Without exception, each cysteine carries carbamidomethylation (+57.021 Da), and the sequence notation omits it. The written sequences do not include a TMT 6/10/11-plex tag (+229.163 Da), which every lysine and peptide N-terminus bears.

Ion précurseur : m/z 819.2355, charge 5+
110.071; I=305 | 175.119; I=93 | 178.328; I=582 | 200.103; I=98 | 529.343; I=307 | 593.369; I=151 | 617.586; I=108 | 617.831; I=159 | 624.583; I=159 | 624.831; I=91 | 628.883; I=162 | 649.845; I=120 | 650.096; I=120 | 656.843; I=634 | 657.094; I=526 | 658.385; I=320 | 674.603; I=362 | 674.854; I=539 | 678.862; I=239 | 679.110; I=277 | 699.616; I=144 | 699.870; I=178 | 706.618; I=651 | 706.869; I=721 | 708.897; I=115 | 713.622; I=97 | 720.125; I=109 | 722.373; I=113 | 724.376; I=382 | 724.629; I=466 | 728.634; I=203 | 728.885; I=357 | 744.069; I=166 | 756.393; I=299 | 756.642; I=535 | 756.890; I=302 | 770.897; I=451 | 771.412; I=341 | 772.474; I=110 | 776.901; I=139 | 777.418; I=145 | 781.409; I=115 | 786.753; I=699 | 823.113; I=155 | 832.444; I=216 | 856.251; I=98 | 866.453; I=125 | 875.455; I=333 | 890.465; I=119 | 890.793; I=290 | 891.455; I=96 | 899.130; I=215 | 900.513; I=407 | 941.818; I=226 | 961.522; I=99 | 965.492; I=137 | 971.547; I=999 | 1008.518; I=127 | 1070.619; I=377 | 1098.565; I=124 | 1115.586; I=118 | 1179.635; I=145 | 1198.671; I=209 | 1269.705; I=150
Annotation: y8 = 971.547, b16+++ = 786.753, y7 = 900.513, y9 = 1070.619, b18+++ = 875.455, y5 = 658.385, y4 = 529.343, H immonium = 110.071, b20+++ = 941.818, b17+++ = 832.444, b19+++ = 899.130, y10 = 1198.671, b15+++ = 744.069, b7++ = 628.883, b6++ = 593.369, y11 = 1269.705, b16++ = 1179.635, b21+++ = 965.492, b15++ = 1115.586, b8++ = 708.897, y1 = 175.119
Matches:
1) KVEELQACVETARQEQHEAQAQVAELELQLR | secure
Formula: C168[13C]8H293N49[15N]2O58S
Precursor error: -1.6 ppm
Matched intensity: 35%
Bonds covered: 16 of 30
Species: Homo sapiens
Measured neutral mass: 4091.141 Da

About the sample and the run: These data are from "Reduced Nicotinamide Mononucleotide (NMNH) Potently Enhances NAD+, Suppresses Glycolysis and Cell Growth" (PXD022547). Biological source: Homo sapiens. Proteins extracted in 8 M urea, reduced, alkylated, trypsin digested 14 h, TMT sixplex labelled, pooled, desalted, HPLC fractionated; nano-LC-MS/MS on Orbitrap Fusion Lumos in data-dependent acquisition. Sample details: material: cultured cells. For digestion, trypsin was used. The measurements used Orbitrap Fusion Lumos as the mass spectrometer and HCD for fragmentation.